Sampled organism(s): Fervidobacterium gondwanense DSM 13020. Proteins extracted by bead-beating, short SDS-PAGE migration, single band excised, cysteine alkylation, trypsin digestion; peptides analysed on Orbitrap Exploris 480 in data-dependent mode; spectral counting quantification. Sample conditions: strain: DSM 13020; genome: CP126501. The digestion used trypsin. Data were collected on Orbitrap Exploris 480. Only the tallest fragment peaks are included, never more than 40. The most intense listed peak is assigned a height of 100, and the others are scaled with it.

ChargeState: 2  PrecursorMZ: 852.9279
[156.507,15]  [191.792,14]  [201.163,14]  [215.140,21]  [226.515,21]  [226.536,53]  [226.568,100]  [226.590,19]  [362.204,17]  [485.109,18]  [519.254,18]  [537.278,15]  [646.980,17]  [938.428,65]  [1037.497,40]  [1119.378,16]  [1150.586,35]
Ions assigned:
215.140  a2+
362.204  y3+
519.254  y9++
938.428  y8+
1037.497  y9+
1150.586  y10+
Proposed sequence: ELGPSALVC[+57.0215]STEVNTK - high
PTMs: carbamidomethylation on C9; Calculated mass: 1703.8400 Da; Error: +0.7 ppm; Bond coverage: 4 of 15; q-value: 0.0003; Taxon: Fervidobacterium gondwanense